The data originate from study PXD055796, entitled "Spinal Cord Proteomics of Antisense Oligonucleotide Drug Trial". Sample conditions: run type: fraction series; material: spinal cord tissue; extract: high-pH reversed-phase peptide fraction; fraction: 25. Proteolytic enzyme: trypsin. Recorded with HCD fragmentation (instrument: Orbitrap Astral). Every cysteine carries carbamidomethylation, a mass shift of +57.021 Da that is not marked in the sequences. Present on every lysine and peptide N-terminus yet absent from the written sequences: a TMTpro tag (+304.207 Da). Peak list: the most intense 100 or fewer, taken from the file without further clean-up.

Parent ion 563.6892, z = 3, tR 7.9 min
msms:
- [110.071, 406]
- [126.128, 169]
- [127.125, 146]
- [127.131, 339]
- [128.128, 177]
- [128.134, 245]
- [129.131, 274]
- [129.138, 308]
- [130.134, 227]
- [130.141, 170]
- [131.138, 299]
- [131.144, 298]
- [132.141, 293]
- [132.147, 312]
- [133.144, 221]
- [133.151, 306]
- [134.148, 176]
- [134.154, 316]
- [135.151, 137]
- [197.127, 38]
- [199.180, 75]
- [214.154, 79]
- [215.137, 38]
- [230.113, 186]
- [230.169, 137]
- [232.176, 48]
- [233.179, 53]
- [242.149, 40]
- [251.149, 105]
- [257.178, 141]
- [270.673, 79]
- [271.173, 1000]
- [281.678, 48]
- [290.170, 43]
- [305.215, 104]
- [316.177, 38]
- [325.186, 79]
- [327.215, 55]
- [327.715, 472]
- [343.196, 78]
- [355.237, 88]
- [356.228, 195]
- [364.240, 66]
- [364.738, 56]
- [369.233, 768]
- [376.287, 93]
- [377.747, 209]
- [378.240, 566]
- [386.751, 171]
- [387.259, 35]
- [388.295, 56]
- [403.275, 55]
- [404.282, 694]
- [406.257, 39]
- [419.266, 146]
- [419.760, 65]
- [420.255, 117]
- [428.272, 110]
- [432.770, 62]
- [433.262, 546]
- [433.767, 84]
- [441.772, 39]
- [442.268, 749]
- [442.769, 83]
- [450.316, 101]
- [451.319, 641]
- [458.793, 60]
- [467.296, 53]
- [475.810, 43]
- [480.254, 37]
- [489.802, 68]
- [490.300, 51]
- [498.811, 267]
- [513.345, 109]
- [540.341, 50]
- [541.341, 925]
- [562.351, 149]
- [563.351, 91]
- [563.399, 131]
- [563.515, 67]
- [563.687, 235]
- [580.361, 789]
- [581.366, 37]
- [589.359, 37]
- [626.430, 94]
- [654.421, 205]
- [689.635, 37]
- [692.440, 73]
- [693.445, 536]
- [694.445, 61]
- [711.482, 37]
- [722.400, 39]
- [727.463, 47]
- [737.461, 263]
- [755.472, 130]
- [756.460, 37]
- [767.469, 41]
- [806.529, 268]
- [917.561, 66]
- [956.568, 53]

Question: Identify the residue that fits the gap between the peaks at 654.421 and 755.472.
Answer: The separation is 101.051, consistent with threonine (T) at residue mass 101.048.

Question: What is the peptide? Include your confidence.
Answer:
1. VHLTQLLEK - very high

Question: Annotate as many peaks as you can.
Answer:
110.07: H immonium
126.13: tag reporter
127.13: tag reporter
127.13: tag reporter
128.13: tag reporter
128.13: tag reporter
129.13: tag reporter
129.14: tag reporter
130.13: tag reporter
130.14: tag reporter
131.14: tag reporter
131.14: tag reporter
132.14: tag reporter
132.15: tag reporter
133.14: tag reporter
133.15: tag reporter
134.15: tag reporter
134.15: tag reporter
135.15: tag reporter
197.13: internal LT-H2O
214.15: internal QL-CO
215.14: internal LT
230.11: internal TQ
242.15: internal QL
251.15: internal HL
271.17: b2++
281.68: y2-H2O++
305.22: intact tag
325.19: internal LTQ-H2O
327.72: b3++
343.20: internal LTQ
369.23: b4-H2O++
376.29: a1
378.24: b4++
404.28: b1
433.26: b5-H2O++
433.77: b5-H2O++ 13C
442.27: b5++
442.77: b5++ 13C
451.32: y1
458.79: y5-H2O++
480.25: internal HLTQ
489.80: b6-H2O++
490.30: b6-H2O++ 13C
498.81: b6++
513.35: a2
541.34: b2
562.35: y2-H2O
563.35: y2-H2O 13C
563.69: precursor+++
580.36: y2
581.37: y2 13C
626.43: a3
654.42: b3
693.45: y3
694.45: y3 13C
737.46: b4-H2O
755.47: b4
806.53: y4
917.56: y5-NH3

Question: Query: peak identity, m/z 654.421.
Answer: You are looking at b3 at m/z 654.421, which corresponds to the first 3 residues (VHL), charge 1+.

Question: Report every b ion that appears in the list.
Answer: b1, b2, b3, b4, b5 and b6.

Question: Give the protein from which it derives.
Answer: Phytanoyl-CoA hydroxylase-interacting protein-like (PHYHIPL, Q96FC7), residues 164 to 172.